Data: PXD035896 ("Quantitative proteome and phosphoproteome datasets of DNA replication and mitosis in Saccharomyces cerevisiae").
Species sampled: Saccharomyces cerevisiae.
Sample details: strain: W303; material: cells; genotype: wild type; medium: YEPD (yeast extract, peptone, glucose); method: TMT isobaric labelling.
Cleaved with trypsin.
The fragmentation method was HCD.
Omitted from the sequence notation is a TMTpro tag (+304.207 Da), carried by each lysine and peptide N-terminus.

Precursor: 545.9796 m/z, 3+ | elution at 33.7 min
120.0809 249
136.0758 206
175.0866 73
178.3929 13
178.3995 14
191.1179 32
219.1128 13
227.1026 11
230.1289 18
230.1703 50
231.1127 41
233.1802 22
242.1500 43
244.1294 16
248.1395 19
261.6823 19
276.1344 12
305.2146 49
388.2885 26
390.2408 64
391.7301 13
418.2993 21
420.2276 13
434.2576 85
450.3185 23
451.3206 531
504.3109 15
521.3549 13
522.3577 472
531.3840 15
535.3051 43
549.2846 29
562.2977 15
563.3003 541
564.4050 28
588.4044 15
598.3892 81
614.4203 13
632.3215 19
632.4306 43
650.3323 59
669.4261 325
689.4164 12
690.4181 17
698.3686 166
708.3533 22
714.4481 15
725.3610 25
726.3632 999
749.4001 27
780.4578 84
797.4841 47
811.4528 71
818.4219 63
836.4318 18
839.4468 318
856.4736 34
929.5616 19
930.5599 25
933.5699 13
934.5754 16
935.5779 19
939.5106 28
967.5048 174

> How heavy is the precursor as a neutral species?
1634.917 Da, the result of (m/z minus 1.00728) times 3.

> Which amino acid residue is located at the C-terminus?
Lysine, i.e. K.

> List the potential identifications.
EEYLQFAK
Estimated probability: 0.99

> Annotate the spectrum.
| m/z | ion |
|---|---|
| 451.3206 | y1 |
| 522.3577 | y2 |
| 261.6823 | y2^2+ |
| 669.4261 | y3 |
| 797.4841 | y4 |
| 434.2576 | b1 |
| 563.3003 | b2 |
| 726.3632 | b3 |
| 839.4468 | b4 |
| 967.5048 | b5 |
| 780.4578 | y4-NH3 |
| 708.3533 | b3-H2O |
| 535.3051 | a2 |
| 698.3686 | a3 |
| 811.4528 | a4 |
| 939.5106 | a5 |
| 191.1179 | internal FA-CO |
| 219.1128 | internal FA |
| 242.1500 | internal LQ |
| 248.1395 | internal QF-CO |
| 276.1344 | internal QF |
| 120.0809 | immonium F |
| 136.0758 | immonium Y |
| 305.2146 | tag ion |

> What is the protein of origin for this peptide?
Protein SSP120 (SSP120, P39931), residues 131 to 138.

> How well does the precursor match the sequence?
Theory gives m/z 545.9794; the error is then +0.3 ppm.

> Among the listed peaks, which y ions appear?
y1, y2, y3 and y4.